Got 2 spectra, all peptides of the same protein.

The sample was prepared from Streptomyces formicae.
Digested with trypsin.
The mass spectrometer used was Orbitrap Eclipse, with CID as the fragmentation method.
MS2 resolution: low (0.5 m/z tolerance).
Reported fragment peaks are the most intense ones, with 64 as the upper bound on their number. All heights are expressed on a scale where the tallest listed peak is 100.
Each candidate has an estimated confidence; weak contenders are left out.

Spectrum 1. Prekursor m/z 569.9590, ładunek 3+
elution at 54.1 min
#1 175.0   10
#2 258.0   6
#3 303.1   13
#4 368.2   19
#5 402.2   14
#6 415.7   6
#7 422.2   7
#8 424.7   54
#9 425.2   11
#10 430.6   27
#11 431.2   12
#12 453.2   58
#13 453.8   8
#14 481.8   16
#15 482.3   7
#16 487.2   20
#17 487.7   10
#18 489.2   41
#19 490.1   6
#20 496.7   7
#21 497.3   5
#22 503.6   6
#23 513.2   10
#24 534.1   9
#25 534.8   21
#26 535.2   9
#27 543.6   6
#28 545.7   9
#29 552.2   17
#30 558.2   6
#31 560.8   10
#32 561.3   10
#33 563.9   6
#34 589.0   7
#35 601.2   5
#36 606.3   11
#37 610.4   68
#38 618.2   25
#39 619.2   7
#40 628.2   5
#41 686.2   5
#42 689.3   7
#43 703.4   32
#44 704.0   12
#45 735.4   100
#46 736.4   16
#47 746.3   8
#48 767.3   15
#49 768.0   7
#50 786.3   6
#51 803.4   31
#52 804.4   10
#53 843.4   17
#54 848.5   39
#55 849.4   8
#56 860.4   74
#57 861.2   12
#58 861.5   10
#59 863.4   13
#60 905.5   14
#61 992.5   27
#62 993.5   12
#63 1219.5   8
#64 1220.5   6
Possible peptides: {"[+304.2071]-ATEEIGGQEWQR": "almost certain, 99%"}
Peak assignments: b4 = 735.4, y7 = 860.4, b9^2 = 610.4, b6^2 = 453.2, b5^2 = 424.7, y3 = 489.2, b5 = 848.5, b10^2 = 703.4, y6 = 803.4, y7^2 = 430.6, y4 = 618.2, y8^2 = 487.2, b4^2 = 368.2, y7-NH3 = 843.4, y9^2 = 552.2, b4 M+1 = 736.4, b7^2 = 481.8, b11^2 = 767.3, y6^2 = 402.2, b6 = 905.5, y2 = 303.1, y7 M+1 = 861.2, b3 = 606.3, y1 = 175.0, y6 M+1 = 804.4, b8^2 = 545.7, y5 = 746.3, b5 M+1 = 849.4, b9 = 1219.5, y4 M+1 = 619.2, y6-NH3 = 786.3, prec-H2O^3 = 563.9, b9 M+1 = 1220.5, y3 M+1 = 490.1

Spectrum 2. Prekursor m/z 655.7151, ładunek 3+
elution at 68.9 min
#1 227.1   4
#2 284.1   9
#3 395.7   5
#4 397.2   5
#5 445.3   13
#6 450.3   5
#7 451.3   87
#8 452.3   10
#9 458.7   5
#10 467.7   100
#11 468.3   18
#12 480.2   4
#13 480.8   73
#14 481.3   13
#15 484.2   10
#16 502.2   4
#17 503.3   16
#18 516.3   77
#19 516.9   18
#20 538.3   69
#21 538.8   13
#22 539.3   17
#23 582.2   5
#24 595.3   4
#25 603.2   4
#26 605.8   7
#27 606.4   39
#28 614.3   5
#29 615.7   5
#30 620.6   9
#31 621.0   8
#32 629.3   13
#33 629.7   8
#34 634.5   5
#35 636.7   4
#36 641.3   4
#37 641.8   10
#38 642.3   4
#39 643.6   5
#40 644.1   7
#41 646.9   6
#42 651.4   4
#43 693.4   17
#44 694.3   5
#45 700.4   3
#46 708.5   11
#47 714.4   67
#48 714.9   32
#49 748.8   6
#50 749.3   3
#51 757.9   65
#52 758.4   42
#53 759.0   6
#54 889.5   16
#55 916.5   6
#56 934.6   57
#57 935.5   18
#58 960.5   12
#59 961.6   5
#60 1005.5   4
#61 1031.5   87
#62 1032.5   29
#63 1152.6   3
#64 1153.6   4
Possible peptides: {"[+304.2071]-GAPYPVAAPEGLSK[+304.2071]": "almost certain, 99%"}
Peak assignments: y6^2 = 467.7, y1 = 451.3, b8 = 1031.5, b8^2 = 516.3, b7^2 = 480.8, y2 = 538.3, b12^2 = 714.4, b13^2 = 757.9, y6 = 934.6, b8 M+1 = 1032.5, y6 M+1 = 935.5, b4 = 693.4, y7^2 = 503.3, b6 = 889.5, b6^2 = 445.3, b10^2 = 629.3, y8^2 = 538.8, b7 = 960.5, y4 = 708.5, y1 M+1 = 452.3, b10-H2O^2 = 620.6, y6-H2O = 916.5, b7 M+1 = 961.6, b4 M+1 = 694.3, y7 = 1005.5, y3 = 651.4

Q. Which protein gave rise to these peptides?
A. Putative secreted protein (KY5_5174, A0A291QF09).

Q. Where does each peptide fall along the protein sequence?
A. GAPYPVAAPEGLSK (43-56), ATEEIGGQEWQR (110-121).

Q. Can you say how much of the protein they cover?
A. 16%, that is 26 of 160 residues.